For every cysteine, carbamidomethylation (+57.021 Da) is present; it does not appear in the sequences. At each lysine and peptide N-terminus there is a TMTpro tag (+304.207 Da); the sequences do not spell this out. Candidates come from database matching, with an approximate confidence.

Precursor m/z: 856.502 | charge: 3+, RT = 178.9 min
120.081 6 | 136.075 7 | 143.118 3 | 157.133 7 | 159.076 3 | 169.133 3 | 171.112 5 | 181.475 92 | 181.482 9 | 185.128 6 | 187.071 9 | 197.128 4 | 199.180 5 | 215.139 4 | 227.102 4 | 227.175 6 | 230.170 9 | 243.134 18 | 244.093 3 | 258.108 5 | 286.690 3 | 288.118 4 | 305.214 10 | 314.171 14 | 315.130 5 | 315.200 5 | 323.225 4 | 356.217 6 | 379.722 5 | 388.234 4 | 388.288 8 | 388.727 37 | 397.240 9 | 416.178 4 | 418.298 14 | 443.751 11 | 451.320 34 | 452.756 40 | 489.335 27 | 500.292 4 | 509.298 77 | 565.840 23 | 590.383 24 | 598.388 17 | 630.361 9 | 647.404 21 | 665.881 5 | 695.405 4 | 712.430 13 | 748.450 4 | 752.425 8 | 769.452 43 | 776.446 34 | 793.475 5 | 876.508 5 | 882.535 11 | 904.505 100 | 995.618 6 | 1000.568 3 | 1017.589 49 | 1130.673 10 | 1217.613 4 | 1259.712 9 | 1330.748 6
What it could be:
1. IATGEQLLEALELLGNFK	99%
Modifications: only the fixed ones
Chemical formula: C105[13C]14H197N23[15N]4O34
Theoretical neutral mass: 2566.4867 Da
Matched intensity: 59%
Bond coverage: 16 of 17
Measured neutral mass: 2566.484 Da
Annotation: b_6 at 904.505; b_7 at 1017.589; y_4 at 769.452; b_5 at 776.446; y_1 at 451.320; b_2 at 489.335; b_3 at 590.383; b_4 at 647.404; int(LE) at 243.134; y_2 at 598.388; int(LEA) at 314.171; b_1 at 418.298; y_3 at 712.430; y_5 at 882.535; tag ion at 305.214; b_8 at 1130.673; int(GE) at 187.071; b_9 at 1259.712; y_4-NH3 at 752.425; int(AL-CO) at 157.133; Imm-F at 120.081; int(LL) at 227.175; int(LLE) at 356.217; b_10 at 1330.748; y_6 at 995.618; int(AL) at 185.128; int(EQ) at 258.108; a_6 at 876.508; int(LG) at 171.112; int(LL-CO) at 199.180; int(GEQ) at 315.130; int(TGEQ) at 416.178; int(TGE) at 288.118; a_5 at 748.450; int(LE-CO) at 215.139; y_3-NH3 at 695.405; b_7-NH3 at 1000.568; int(LG-CO) at 143.118; int(TG) at 159.076

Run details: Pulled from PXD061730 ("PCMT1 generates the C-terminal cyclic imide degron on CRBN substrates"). The study's record names Homo sapiens and Mus musculus. The sample: run type: fraction series; material: hippocampus; tmt channels: wild type and Crbn knockout mice (4 each); fraction: 10. Peptides were generated by digestion with trypsin. How were the spectra acquired? On Orbitrap Eclipse, using HCD.